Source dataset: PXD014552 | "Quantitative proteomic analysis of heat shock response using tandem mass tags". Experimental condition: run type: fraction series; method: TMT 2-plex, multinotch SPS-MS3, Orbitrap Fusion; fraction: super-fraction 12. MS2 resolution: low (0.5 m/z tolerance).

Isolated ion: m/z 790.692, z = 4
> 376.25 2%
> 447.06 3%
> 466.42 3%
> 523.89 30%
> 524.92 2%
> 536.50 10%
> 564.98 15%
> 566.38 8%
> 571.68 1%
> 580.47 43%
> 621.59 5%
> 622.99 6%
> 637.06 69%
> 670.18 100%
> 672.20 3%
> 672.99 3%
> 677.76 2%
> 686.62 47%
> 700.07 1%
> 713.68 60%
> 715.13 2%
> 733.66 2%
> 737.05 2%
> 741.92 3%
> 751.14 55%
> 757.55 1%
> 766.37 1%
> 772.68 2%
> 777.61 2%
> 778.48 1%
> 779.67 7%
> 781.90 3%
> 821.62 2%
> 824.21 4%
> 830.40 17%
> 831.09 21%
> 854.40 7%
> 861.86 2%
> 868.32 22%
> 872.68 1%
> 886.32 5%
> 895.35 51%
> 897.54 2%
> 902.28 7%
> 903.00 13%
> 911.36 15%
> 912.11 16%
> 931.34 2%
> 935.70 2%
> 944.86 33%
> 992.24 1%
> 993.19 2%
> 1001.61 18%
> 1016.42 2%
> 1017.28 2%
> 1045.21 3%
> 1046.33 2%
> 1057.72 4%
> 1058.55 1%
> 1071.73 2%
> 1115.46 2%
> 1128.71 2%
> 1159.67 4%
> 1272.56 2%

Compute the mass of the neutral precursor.
3158.739 Da, from (m/z − 1.00728) × 4.

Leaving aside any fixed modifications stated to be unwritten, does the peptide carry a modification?
Yes, the peptide bears a TMT 6/10/11-plex tag on the N-terminus, carbamidomethylation on C2, a TMT 6/10/11-plex tag on K20 and a TMT 6/10/11-plex tag on K21.

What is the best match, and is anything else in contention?
(tmt)-FC(cam)QEHDILVEAYSPLGPLQK(tmt)K(tmt), confident

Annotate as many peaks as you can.
| m/z | ion |
|---|---|
| 733.66 | y_2 |
| 536.50 | y_5++ |
| 564.98 | y_6++ |
| 621.59 | y_7++ |
| 670.18 | y_8++ |
| 713.68 | y_9++ |
| 830.40 | y_11++ |
| 895.35 | y_12++ |
| 944.86 | y_13++ |
| 1057.72 | y_15++ |
| 1115.46 | y_16++ |
| 466.42 | b_5++ |
| 523.89 | b_6++ |
| 1159.67 | b_7 |
| 580.47 | b_7++ |
| 637.06 | b_8++ |
| 686.62 | b_9++ |
| 751.14 | b_10++ |
| 868.32 | b_12++ |
| 911.36 | b_13++ |
| 1045.21 | b_16++ |
| 935.70 | y_13-H2O++ |
| 741.92 | b_10-H2O++ |

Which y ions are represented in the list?
y2, y5, y6, y7, y8, y9, y11, y12, y13, y15 and y16.

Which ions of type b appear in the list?
b5, b6, b7, b8, b9, b10, b12, b13 and b16.

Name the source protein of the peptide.
NADPH-dependent alpha-keto amide reductase (YDL124W, Q07551), residues 196 to 216.